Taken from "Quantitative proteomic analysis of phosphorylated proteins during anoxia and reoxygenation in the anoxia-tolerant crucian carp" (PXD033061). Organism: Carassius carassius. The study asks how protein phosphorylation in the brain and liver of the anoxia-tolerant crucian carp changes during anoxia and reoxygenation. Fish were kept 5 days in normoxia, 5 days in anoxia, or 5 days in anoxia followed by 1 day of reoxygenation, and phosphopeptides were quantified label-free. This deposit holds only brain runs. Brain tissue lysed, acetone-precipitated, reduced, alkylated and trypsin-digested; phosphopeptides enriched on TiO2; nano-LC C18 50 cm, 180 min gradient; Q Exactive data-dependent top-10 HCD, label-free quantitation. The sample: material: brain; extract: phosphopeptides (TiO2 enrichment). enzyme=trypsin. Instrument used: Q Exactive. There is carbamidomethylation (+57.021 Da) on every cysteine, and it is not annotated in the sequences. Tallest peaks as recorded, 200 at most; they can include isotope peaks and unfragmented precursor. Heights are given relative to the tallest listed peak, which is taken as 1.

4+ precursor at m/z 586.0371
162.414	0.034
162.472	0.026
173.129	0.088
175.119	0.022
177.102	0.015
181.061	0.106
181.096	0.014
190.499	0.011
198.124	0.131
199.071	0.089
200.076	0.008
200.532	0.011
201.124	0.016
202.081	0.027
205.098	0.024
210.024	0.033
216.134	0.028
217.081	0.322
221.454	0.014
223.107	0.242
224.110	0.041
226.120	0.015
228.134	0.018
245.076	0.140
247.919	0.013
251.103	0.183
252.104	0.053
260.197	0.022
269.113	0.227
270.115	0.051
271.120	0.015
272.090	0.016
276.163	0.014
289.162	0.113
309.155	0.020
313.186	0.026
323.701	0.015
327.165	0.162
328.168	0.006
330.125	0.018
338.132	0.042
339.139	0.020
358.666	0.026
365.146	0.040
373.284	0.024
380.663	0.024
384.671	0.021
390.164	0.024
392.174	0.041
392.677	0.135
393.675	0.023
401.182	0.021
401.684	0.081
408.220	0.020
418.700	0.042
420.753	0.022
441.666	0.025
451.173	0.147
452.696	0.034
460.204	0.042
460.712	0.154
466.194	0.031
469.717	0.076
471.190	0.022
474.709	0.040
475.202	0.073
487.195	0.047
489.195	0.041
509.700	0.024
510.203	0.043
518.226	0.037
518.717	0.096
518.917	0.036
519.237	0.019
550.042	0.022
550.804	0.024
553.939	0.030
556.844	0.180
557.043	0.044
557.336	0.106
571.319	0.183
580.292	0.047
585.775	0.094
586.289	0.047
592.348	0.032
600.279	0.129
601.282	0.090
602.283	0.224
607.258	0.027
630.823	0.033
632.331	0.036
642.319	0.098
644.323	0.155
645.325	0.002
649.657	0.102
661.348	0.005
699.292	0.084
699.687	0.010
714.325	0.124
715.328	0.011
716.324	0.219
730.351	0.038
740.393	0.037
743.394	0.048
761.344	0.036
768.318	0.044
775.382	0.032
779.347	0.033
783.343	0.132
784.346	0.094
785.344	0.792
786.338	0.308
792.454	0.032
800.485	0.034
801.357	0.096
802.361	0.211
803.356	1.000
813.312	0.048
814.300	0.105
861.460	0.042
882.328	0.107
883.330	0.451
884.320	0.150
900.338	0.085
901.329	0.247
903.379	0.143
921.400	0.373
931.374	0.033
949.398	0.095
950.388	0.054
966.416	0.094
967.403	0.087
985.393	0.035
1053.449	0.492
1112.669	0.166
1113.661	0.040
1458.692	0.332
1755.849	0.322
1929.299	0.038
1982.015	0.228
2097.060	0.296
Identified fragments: 217.08 = a2+; 245.08 = b2+; 260.20 = y2+; 373.28 = y3+; 556.84 = y10++; 592.35 = y11++; 632.33 = y18+++; 661.35 = y19+++; 699.69 = y20+++; 792.45 = y15++; 800.49 = y7+; 1112.67 = y10+; 1982.02 = y19+; 2097.06 = y20+
Assignment: DEDSSSHGNQTAPSKQEGLLLK - 90%
Modified residues: none
Elemental formula: C96H157N29O39
Matched intensity: 12%
Backbone bonds with an ion: 9 of 21
Residues whose order the peaks leave open: D1-E2, S5-H7, G8-T11, P13-K15, Q16-L19, L21-K22